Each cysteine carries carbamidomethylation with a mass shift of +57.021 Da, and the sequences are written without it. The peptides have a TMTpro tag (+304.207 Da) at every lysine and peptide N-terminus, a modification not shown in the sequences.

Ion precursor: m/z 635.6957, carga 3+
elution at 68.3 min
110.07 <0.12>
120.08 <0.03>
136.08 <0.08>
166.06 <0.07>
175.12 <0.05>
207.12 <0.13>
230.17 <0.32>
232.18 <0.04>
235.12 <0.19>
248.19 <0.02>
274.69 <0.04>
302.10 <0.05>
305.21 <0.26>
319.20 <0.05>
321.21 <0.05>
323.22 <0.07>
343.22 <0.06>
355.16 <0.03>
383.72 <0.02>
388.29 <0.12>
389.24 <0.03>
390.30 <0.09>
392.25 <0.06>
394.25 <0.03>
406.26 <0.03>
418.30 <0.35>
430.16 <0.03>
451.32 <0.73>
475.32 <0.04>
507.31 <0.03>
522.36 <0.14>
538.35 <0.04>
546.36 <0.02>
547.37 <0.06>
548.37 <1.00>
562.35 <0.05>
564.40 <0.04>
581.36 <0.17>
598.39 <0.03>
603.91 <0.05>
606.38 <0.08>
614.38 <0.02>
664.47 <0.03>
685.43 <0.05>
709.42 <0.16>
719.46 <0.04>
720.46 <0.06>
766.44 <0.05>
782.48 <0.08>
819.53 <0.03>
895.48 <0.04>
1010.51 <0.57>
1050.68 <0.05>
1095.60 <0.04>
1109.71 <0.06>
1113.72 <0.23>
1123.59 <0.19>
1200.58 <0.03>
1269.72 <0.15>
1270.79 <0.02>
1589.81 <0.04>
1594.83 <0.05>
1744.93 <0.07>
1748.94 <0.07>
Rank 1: IYQGEDLPHPK
How sure: high, 99%
Calculated monoisotopic mass: 1904.0653 Da
Error: -0.0 ppm
Share of listed intensity explained: 64%
Protein's organism: Mus musculus
Measured neutral mass: 1904.065 Da
Assigned peaks:
- y2, 548.37
- y1, 451.32
- b6, 1010.51
- b1, 418.30
- cleaved tag, 305.21
- internal PH, 235.12
- b7, 1123.59
- b2, 581.36
- b3, 709.42
- internal PH-CO, 207.12
- H immonium, 110.07
- a1, 390.30
- y4, 782.48
- Y immonium, 136.08
- y3++, 343.22
- b4, 766.44
- y3, 685.43
- internal GED, 302.10
- b5, 895.48
- a7, 1095.60
- y2++, 274.69
- internal QGED, 430.16

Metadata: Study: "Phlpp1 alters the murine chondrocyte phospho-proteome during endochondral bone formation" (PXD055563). Sample origin: Mus musculus. Sample details: material: chondrocytes; extract: total protein (unenriched); fraction: 04. Proteolysis was carried out with trypsin. Analysis was carried out on Orbitrap Fusion Lumos.